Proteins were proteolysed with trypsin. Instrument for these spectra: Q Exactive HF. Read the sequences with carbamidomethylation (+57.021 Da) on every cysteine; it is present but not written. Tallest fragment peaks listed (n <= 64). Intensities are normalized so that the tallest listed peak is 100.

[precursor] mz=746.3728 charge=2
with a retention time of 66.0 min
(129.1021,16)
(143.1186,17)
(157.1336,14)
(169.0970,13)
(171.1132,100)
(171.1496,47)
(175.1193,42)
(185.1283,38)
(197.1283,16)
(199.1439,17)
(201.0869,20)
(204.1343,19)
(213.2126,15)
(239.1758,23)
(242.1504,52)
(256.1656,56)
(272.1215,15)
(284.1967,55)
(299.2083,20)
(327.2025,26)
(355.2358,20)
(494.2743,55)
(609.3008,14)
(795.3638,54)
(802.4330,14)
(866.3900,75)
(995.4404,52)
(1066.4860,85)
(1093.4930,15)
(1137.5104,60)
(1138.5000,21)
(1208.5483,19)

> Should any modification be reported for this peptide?
No modification to report.

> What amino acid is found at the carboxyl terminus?
Arginine [R].

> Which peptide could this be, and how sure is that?
- VALAAAEAGEDFTAR (confident)

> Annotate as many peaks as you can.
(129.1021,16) [unassigned]
(143.1186,17) [a2]
(157.1336,14) [internal AL-CO]
(169.0970,13) [unassigned]
(171.1132,100) [b2]
(171.1496,47) [unassigned]
(175.1193,42) [y1]
(185.1283,38) [internal AL]
(197.1283,16) [unassigned]
(199.1439,17) [unassigned]
(201.0869,20) [internal AE]
(204.1343,19) [unassigned]
(213.2126,15) [unassigned]
(239.1758,23) [unassigned]
(242.1504,52) [unassigned]
(256.1656,56) [internal ALA]
(272.1215,15) [unassigned]
(284.1967,55) [b3]
(299.2083,20) [unassigned]
(327.2025,26) [internal ALAA]
(355.2358,20) [b4]
(494.2743,55) [y4]
(609.3008,14) [y5]
(795.3638,54) [y7]
(802.4330,14) [unassigned]
(866.3900,75) [y8]
(995.4404,52) [y9]
(1066.4860,85) [y10]
(1093.4930,15) [unassigned]
(1137.5104,60) [y11]
(1138.5000,21) [unassigned]
(1208.5483,19) [y12]

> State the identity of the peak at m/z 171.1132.
m/z 171.1132, ion b2, the first 2 residues (VA), charge 1+.

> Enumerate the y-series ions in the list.
y1, y4, y5, y7, y8, y9, y10, y11 and y12.